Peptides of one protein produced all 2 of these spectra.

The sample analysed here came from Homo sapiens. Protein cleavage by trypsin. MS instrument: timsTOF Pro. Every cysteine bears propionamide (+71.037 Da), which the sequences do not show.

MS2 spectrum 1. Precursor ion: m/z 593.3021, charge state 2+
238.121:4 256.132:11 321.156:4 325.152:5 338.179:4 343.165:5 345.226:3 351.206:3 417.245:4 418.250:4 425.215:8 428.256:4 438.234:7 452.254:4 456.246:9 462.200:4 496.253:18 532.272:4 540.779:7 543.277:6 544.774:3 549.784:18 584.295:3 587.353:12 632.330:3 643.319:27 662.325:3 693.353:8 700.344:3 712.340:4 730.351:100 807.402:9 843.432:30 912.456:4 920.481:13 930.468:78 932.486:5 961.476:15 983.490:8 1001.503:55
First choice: SPASLSFASYR
ID confidence: very high
Peaks accounted for: 238.121 [b3-H2O], 256.132 [b3], 321.156 [y2-NH3], 325.152 [b4-H2O], 338.179 [y2], 343.165 [b4], 425.215 [y3], 438.234 [b5-H2O], 456.246 [b5], 496.253 [y4], 540.779 [y10-H2O++], 543.277 [b6], 549.784 [y10++], 584.295 [p-H2O++], 643.319 [y5], 712.340 [y6-H2O], 730.351 [y6], 843.432 [y7], 912.456 [y8-H2O], 930.468 [y8], 983.490 [y9-H2O], 1001.503 [y9]

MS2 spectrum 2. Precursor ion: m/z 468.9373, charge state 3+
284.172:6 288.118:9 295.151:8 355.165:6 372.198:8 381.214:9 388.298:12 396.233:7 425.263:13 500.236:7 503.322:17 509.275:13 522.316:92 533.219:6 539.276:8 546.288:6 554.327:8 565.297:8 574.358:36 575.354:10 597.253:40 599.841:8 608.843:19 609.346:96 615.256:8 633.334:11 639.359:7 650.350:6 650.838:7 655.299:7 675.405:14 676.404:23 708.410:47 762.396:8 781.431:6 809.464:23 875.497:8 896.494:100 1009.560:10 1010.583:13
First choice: GLQPISTVSPLHR
ID confidence: very high
Peaks accounted for: 295.151 [y2-NH3], 396.233 [y7-H2O++], 425.263 [y3], 522.316 [y4], 608.843 [y11-H2O++], 609.346 [y5], 708.410 [y6], 809.464 [y7], 896.494 [y8]

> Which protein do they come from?
Protein mono-ADP-ribosyltransferase PARP4 (PARP4, Q9UKK3).